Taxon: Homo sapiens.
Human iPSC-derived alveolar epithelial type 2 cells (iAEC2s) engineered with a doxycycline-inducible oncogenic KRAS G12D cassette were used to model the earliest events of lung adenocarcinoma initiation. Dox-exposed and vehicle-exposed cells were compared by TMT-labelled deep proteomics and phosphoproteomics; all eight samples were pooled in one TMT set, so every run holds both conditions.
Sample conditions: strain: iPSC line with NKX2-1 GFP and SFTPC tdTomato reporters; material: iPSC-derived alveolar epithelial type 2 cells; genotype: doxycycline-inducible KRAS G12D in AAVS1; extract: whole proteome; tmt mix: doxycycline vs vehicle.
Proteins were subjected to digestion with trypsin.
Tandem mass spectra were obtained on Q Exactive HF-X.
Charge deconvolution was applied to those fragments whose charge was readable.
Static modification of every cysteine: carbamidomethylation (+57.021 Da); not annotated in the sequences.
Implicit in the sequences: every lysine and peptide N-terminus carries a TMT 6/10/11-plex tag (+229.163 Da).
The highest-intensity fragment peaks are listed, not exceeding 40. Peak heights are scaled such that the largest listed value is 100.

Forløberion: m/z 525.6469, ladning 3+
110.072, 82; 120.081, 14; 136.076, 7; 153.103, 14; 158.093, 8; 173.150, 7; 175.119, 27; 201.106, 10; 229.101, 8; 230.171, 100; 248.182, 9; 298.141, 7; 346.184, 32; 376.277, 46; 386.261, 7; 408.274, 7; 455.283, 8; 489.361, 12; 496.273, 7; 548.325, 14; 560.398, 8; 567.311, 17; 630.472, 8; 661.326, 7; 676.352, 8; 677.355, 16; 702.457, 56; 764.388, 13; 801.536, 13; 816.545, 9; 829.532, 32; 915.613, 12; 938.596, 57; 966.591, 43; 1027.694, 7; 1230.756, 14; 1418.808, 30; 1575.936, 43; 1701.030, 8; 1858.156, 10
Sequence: KDLVLSDGNR
Confidence: confident, 99%
Other possibilities: none close
Molecular formula: C62[13C]8H121N17[15N]2O21
Calculated mass: 1573.9194 Da
Bond coverage: 6 of 9
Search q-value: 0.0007
Protein: RNA-binding protein 5 (RBM5, P52756)
Position in protein: 318-327
Neutral mass: 1573.919 Da
Order taken from the database: K1-D2, S6-D7, G8-N9
Fragment annotation: 158.09: y1-NH3; 175.12: y1; 230.17: tag ion; 346.18: y3; 408.27: b3++; 661.33: y6; 702.46: b2; 1027.69: b5